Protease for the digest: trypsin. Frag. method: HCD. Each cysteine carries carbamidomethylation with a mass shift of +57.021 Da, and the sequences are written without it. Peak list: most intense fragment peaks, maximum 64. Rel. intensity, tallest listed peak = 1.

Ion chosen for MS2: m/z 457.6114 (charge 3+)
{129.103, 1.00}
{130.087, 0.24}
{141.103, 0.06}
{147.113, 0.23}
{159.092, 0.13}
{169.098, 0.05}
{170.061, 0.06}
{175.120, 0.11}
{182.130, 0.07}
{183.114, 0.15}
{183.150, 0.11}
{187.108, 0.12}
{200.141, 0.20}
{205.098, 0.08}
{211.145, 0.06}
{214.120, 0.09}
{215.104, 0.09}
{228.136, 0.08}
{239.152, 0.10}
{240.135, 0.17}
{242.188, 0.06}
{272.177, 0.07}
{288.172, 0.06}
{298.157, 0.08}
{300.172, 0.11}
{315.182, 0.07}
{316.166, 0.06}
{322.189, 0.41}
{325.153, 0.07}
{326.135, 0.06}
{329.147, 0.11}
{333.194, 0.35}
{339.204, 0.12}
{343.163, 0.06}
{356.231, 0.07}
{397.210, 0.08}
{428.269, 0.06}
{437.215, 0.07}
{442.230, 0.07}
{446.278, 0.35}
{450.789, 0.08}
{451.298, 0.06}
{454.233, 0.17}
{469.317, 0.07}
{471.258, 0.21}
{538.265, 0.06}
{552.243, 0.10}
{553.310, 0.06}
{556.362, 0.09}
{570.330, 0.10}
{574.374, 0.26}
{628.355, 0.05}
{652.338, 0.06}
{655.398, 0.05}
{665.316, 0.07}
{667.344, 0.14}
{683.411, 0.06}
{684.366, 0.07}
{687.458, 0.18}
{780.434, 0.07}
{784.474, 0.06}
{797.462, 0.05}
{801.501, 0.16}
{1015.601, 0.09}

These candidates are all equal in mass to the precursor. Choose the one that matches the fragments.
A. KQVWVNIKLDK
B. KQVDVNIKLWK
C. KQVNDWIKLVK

B
Count of matched b and y ions: 3 for A, 13 for B and 3 for C.

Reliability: near certain
Interpreted peaks: 129.103: y1-H2O, 446.278: y3, 333.194: y2, 574.374: y4, 130.087: y1-NH3, 147.113: y1, 471.258: b4, 200.141: int. QV-CO, 687.458: y5, 240.135: b2-NH3, 454.233: b4-NH3, 801.501: y6, 667.344: b6-NH3, 159.092: imm(W), 187.108: int. VD-CO, 339.204: b3-NH3, 300.172: int. LW, 329.147: int. DVN, 239.152: b2-H2O, 570.330: b5, 214.120: int. VN, 556.362: y4-H2O, 215.104: int. VD, 1015.601: y8, 450.789: y7²⁺, 228.136: int. QV, 272.177: int. LW-CO, 356.231: b3, 469.317: int. NIKL, 442.230: int. QVDV, 315.182: y2-H2O, 684.366: b6, 780.434: b7-NH3, 316.166: y2-NH3, 428.269: y3-H2O, 242.188: int. IK, 343.163: int. QVD, 784.474: y6-NH3, 797.462: b7